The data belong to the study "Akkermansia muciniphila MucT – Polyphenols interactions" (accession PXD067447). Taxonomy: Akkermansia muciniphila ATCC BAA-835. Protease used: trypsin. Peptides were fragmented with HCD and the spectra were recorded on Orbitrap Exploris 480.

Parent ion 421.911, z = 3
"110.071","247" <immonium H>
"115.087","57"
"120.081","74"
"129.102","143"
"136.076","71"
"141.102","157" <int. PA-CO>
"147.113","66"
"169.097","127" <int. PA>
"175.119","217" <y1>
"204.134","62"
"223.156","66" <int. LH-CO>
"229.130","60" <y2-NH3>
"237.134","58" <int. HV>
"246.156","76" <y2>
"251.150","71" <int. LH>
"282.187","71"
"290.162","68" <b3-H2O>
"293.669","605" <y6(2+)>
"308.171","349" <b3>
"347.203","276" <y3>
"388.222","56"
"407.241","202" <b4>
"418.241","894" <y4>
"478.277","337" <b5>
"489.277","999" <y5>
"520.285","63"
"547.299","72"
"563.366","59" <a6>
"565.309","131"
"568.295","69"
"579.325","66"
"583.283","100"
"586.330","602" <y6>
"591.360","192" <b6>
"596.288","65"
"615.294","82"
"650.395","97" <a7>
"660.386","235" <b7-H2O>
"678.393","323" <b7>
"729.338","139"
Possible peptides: {"GLHVALSPAATAR": 0.99}
Mods: none | Monoisotopic mass: 1262.7095 Da | Bonds covered: 10 of 12 | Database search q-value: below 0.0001 | Protein match: Radical SAM domain protein (Amuc_0792, B2UQ91) | Organism: Akkermansia muciniphila | Precursor neutral mass: 1262.711 Da | Residues the ladder does not order: G1-H3